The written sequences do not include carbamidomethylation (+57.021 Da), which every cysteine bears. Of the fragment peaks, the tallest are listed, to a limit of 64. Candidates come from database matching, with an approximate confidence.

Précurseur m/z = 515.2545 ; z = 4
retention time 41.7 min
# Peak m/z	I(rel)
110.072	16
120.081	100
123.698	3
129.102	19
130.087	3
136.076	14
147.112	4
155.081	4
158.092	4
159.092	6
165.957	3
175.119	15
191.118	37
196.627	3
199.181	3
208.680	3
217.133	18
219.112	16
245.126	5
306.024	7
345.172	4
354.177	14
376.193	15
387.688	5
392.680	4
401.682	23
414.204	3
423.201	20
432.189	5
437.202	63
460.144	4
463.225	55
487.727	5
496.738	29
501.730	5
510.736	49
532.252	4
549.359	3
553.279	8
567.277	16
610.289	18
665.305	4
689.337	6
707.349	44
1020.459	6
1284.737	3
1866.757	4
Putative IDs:
- FAPGSAQHSHAFLPFSGGSR, 0.90
Modifications: none
Elemental formula: C93H132N28O26
Theoretical neutral mass: 2056.9868 Da
Backbone bonds with an ion: 7 of 19
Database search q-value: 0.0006
Measured neutral mass: 2056.989 Da
Order taken from the database: F1-A2, P3-H10, A11-L13, G17-S19
Ion assignments:
175.119  y1
376.193  y4
463.225  y5
610.289  y6
707.349  y7
354.177  y7++
219.112  b2
1020.459  b10
510.736  b10++
158.092  y1-NH3
245.126  y2-NH3
689.337  y7-H2O
345.172  y7-H2O++
501.730  b10-H2O++
191.118  a2
155.081  PG internal
110.072  Imm-H
120.081  Imm-F

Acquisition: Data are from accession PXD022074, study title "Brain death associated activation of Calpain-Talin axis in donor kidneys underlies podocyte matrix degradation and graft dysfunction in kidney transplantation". Sample species: Homo sapiens. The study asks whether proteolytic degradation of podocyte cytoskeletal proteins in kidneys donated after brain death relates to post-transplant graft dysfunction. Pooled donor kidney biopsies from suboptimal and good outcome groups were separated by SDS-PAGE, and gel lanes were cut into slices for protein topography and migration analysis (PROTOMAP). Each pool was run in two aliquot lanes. Conditions of this sample: run type: fraction series; material: kidney cortex biopsy, pooled; fraction: gel slice 13. Peptides were generated by digestion with trypsin. MS used: Q Exactive HF.